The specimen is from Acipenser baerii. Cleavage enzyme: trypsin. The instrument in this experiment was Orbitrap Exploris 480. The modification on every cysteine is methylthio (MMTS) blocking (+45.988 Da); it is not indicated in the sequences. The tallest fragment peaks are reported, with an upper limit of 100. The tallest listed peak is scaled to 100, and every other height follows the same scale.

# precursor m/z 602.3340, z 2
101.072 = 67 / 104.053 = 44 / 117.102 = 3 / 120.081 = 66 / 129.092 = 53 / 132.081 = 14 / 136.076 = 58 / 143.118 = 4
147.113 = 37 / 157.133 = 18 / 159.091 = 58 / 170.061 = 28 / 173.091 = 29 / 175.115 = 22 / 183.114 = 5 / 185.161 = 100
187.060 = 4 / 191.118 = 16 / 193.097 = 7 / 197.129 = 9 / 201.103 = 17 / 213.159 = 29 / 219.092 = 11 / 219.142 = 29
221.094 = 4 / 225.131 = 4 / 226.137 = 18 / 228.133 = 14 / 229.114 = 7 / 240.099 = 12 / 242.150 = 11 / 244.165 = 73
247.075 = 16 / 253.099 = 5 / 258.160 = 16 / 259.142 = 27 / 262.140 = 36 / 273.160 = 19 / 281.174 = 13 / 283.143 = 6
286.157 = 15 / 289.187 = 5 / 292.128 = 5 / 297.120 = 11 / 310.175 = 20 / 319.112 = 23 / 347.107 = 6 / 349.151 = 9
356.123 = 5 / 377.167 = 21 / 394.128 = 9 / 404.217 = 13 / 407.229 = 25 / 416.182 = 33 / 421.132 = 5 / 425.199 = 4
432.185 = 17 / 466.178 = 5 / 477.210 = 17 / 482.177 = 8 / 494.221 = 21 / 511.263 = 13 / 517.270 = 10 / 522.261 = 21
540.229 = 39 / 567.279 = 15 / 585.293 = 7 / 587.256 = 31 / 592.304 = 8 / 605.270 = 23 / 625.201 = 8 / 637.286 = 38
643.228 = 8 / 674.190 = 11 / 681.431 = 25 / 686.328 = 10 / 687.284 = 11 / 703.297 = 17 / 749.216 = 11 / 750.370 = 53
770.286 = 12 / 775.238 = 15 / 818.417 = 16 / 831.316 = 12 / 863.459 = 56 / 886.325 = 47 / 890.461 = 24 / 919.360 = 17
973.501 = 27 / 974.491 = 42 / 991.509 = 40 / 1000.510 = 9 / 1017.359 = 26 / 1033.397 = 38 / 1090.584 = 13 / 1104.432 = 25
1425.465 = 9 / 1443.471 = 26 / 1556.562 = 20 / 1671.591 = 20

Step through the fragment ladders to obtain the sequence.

Precursor (2+) at m/z 602.3340: neutral mass 1202.653 Da.

Here is the y series, read from the C-terminus and starting from water plus a proton (19.018):
y1 147.113: +128.095 = K
y2 244.165: +97.052 = P
y3 407.229: +163.064 = Y
y4 522.261: +115.032 = D
y5 637.286: +115.025 = D
y6 750.370: +113.084 = L/I
y7 863.459: +113.089 = L/I
y8 991.509: +128.050 = Q
y9 1090.584: +99.075 = V
What remains between the final y ion and the whole peptide (MH+)? 113.08 = L/I

Peptide match IVQLLDDYPK; calc. mass 1202.655 Da. The steps do not tell L from I, so the letters chosen there are not shown by the ladders.

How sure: confident, 99%
Interpreted peaks: 147.11 is y1 | 244.17 is y2 | 407.23 is y3 | 522.26 is y4 | 637.29 is y5 | 750.37 is y6 | 863.46 is y7 | 991.51 is y8 | 1090.58 is y9 | 213.16 is b2 | 973.50 is y8-H2O | 974.49 is y8-NH3 | 185.16 is a2 | 394.13 is int(DDY) | 101.07 is immonium Q | 136.08 is immonium Y